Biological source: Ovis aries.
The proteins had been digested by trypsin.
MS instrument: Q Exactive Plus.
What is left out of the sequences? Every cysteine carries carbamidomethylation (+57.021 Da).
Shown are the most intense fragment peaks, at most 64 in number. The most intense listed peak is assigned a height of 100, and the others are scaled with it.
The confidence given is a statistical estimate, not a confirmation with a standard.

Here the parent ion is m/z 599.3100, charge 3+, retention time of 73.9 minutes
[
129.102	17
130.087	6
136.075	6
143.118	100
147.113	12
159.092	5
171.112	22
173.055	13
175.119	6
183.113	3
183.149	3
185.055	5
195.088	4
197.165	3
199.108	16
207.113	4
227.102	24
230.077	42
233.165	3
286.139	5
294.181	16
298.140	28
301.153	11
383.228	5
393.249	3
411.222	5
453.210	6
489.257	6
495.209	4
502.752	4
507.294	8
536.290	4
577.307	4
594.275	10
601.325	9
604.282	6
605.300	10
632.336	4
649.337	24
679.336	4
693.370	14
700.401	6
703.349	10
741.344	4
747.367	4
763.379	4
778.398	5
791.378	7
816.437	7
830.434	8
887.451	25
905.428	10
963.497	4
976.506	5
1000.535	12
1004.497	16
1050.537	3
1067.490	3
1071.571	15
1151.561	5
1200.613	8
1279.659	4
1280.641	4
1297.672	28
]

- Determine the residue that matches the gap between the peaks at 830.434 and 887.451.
  A residue mass of 57.021, that of glycine (G), matches the observed gap of 57.017.

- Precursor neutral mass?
  The neutral mass is 1794.908 Da, from (m/z − 1.00728) × 3.

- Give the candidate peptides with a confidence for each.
  * GLDGGVPEAIGHWNVFK	confident

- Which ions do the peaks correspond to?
  y1-H2O at 129.102 | y1-NH3 at 130.087 | a2 at 143.118 | y1 at 147.113 | immonium W at 159.092 | b2 at 171.112 | int DG at 173.055 | int GH at 195.088 | int PE-CO at 199.108 | int PE at 227.102 | int DGG at 230.077 | b3 at 286.139 | y2 at 294.181 | int PEA at 298.140 | y3 at 393.249 | int PEAI at 411.222 | int GHWN at 495.209 | y4 at 507.294 | y9++ at 536.290 | int PEAIGH at 605.300 | y11++ at 649.337 | y5 at 693.370 | y6 at 830.434 | y7 at 887.451 | y8 at 1000.535 | y9 at 1071.571 | y10 at 1200.613 | y11-H2O at 1279.659 | y11-NH3 at 1280.641 | y11 at 1297.672

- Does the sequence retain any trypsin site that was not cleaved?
  No missed sites.

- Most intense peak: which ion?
  The signal at m/z 143.118 is annotated a2: the first 2 residues (GL), charge 1+, minus CO.

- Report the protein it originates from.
  Uncharacterized protein (JEQ12_013451, A0A6P3E459), residues 91 to 107; it is shared, with other genes numbering 1.

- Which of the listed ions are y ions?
  y1, y2, y3, y4, y5, y6, y7, y8, y9, y10 and y11.